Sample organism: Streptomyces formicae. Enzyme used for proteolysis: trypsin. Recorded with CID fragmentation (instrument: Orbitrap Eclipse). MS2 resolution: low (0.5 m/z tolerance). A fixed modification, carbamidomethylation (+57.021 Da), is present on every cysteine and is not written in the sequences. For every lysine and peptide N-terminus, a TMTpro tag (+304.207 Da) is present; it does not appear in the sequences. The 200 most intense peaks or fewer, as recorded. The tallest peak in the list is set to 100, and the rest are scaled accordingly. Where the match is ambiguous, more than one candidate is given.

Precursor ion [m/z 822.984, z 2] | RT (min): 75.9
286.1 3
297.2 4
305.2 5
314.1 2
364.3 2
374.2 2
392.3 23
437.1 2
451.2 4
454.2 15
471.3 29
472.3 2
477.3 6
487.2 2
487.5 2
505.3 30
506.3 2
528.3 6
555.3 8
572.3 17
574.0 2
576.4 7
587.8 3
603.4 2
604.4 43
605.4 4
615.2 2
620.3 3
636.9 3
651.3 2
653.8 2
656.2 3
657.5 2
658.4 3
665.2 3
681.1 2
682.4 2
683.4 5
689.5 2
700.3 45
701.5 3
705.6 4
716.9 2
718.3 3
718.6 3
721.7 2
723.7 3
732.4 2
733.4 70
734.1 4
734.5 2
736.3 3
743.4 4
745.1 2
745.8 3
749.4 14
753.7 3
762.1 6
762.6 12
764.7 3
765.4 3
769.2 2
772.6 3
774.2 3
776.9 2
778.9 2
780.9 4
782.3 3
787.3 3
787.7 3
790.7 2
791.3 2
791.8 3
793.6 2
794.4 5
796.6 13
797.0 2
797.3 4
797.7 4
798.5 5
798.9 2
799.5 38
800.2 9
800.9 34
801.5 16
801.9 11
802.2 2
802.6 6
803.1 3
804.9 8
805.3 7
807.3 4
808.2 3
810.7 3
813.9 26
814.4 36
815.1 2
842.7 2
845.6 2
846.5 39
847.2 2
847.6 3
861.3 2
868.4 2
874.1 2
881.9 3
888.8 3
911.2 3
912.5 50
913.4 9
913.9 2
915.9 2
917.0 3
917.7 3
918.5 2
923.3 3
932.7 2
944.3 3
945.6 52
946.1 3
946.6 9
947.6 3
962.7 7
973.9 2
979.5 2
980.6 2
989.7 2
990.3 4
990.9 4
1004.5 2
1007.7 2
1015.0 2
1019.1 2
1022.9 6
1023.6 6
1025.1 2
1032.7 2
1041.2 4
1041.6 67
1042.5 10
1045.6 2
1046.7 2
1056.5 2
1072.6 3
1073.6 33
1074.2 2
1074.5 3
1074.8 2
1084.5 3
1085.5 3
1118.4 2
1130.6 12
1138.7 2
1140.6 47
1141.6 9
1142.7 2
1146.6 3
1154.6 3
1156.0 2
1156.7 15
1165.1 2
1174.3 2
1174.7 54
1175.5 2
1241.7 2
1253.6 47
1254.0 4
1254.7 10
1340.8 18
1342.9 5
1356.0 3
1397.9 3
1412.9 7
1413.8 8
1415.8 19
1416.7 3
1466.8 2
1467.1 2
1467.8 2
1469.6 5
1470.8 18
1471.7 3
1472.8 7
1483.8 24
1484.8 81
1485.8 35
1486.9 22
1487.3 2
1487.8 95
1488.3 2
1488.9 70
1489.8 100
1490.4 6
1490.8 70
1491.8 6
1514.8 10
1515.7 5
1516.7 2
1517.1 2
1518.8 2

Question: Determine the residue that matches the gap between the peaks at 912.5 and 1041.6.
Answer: gap=129.1; residue=glutamate (E); residue mass=129.0

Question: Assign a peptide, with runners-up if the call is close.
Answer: SLVELVQTPAQR
ID confidence: 0.99

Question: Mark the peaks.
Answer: 364.3 [a1], 374.2 [y3], 392.3 [b1], 454.2 [y4-NH3], 471.3 [y4], 472.3 [y4 iso1], 477.3 [a2], 505.3 [b2], 506.3 [b2 iso1], 555.3 [y5-NH3], 572.3 [y5], 576.4 [a3], 604.4 [b3], 605.4 [b3 iso1], 682.4 [y6-H2O], 700.3 [y6], 733.4 [b4], 799.5 [y7], 814.4 [precursor-H2O^2+], 846.5 [b5], 912.5 [y8], 913.4 [y8 iso1], 945.6 [b6], 1041.6 [y9], 1042.5 [y9 iso1], 1073.6 [b7], 1140.6 [y10], 1141.6 [y10 iso1], 1156.7 [b8-H2O], 1174.7 [b8], 1175.5 [b8 iso1], 1253.6 [y11], 1342.9 [b10], 1470.8 [b11], 1471.7 [b11 iso1]